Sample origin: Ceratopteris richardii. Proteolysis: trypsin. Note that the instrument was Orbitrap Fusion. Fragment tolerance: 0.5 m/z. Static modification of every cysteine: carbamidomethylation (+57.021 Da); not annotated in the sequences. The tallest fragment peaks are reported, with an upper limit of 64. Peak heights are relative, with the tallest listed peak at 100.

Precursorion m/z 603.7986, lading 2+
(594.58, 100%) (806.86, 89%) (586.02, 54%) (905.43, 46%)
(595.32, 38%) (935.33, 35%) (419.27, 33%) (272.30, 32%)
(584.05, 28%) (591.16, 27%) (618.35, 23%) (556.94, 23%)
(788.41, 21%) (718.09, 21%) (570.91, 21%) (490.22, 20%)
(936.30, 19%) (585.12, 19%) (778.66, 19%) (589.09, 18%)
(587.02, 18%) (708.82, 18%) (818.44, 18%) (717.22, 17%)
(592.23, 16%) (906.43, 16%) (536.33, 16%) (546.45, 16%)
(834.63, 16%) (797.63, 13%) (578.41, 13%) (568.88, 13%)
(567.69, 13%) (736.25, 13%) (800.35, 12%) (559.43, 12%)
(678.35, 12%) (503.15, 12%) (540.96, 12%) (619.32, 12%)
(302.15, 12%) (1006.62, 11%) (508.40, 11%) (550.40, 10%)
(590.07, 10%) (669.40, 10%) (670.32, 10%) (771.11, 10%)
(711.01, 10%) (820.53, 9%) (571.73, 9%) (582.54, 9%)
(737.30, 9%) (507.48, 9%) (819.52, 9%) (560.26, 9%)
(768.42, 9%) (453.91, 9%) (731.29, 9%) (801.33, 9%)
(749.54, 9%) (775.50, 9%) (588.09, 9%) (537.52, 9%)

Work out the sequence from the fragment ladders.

The 2+ precursor ion, m/z 603.7986, has neutral mass 1205.583 Da.

y series from the C-terminal end, starting value H2O + H+ (19.018):
y2 272.30: +253.28 = a gap (could be P + R, in either order)
y3 419.27: +146.97 = F
y4 490.22: +70.95 = A
y5 618.35: +128.13 = K/Q
y6 731.29: +112.94 = L/I
y7 818.44: +87.15 = S
y8 905.43: +86.99 = S
Interval from the last y ion to the full peptide (MH+): 301.16 = a gap (could be D + W, in either order)

b ladder as read from the N-terminus, with a proton (1.007) as the base:
b2 302.15: +301.14 = a gap (could be D + W, in either order)
b(n) 589.09: +286.94 = a gap (could be M + R, or T + W, in either order)
b(n) 717.22: +128.13 = K/Q
b(n) 788.41: +71.19 = A
b(n) 935.33: +146.92 = F
End of the b ladder to MH+ - H2O: 253.25 = a gap (could be P + R, in either order)

Combined: [301.14]SSL(K/Q)AF[253.28]. These steps give only the mass of each gap. I and L are not distinguished.

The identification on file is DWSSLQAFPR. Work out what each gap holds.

Gap 301.14 -> DW (301.106)
Gap 253.28 -> PR (253.154)
The whole peptide comes to 1205.583 Da, against 1205.583 measured.

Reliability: 0.99
What each peak is: y2+ = 272.30 | y3+ = 419.27 | y4+ = 490.22 | y5+ = 618.35 | y6+ = 731.29 | y7+ = 818.44 | y8+ = 905.43 | y9++ = 546.45 | b2+ = 302.15 | b5+ = 589.09 | b6+ = 717.22 | b7+ = 788.41 | b8+ = 935.33 | prec-H2O++ = 594.58 | y5+ M+1 = 619.32 | y7+ M+1 = 819.52 | y8+ M+1 = 906.43 | b8+ M+1 = 936.30